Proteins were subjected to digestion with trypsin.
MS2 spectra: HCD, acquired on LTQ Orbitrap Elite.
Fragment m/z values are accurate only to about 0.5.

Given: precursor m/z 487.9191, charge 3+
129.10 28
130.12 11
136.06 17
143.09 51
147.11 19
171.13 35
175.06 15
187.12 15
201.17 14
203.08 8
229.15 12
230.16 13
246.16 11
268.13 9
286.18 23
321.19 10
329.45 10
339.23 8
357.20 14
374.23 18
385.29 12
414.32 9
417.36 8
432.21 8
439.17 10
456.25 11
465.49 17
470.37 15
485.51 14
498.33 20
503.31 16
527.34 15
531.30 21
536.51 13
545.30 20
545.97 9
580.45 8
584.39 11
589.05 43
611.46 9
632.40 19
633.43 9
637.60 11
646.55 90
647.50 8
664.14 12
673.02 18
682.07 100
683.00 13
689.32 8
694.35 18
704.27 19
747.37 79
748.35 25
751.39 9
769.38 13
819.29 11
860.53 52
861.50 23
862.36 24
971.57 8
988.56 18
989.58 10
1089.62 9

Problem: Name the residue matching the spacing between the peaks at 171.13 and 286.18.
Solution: gap=115.05; residue=aspartate (D); residue mass=115.03

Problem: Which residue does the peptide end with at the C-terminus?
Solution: Residue: lysine (K).

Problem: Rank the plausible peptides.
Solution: VADSTQIDEEKVK
P(correct): 99%

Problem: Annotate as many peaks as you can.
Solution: y1-H2O 129.10; a2 143.09; y1 147.11; b2 171.13; y2-NH3 229.15; y2 246.16; b3-H2O 268.13; b3 286.18; y3 or y6++ 374.23; b5-H2O 456.25; y4 503.31; y10++ 589.05; y5 632.40; y5 isotope 633.43; y11++ 646.55; y12++ 682.07; y6 747.37; y6 isotope 748.35; y7 860.53; y7 isotope 861.50; y8 988.56; y8 isotope 989.58; y9 1089.62

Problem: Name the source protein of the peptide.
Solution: Uncharacterized protein (Ccel_3122, B8I087, Ruminiclostridium cellulolyticum), residues 42 to 54.

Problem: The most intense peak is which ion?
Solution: That's y12++ at m/z 682.07, in other words the last 12 residues (ADSTQIDEEKVK), charge 2+.

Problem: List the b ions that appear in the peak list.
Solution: b2 and b3.

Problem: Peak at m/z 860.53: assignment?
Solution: The ion y7 gives the peak at m/z 860.53; it corresponds to the last 7 residues (IDEEKVK), charge 1+.